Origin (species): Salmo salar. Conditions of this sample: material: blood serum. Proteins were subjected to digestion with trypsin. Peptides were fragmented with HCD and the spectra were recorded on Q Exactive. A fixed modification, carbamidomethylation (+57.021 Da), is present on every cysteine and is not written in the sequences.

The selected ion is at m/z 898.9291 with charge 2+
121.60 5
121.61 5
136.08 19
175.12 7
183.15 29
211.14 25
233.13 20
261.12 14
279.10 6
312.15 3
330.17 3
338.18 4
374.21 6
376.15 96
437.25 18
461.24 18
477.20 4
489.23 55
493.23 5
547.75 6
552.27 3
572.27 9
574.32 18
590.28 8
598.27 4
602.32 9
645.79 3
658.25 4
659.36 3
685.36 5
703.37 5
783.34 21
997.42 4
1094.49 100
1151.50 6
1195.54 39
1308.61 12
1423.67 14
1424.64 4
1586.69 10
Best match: LPYDITPVDCADVYR, almost certain, 99%
Elemental formula: C80H121N19O26S | Matched intensity: 89% | Bonds covered: 10 of 14 | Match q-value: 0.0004 | Precursor neutral mass: 1795.844 Da | Termini: one end was not made by the enzyme
Interpreted peaks: 136.08 is Imm-Y, 175.12 is y1, 183.15 is a2, 211.14 is b2, 233.13 is int. PY-CO, 261.12 is int. PY, 279.10 is int. YD, 312.15 is int. PVD, 330.17 is int. DIT, 338.18 is y2, 374.21 is b3, 376.15 is int. PYD, 437.25 is y3, 461.24 is a4, 489.23 is b4, 493.23 is int. YDIT, 547.75 is y9++, 552.27 is y4, 574.32 is a5, 590.28 is int. PYDIT, 598.27 is y10++, 602.32 is b5, 658.25 is int. PVDCAD, 685.36 is b6-H2O, 703.37 is b6, 783.34 is y6, 1094.49 is y9, 1195.54 is y10, 1308.61 is y11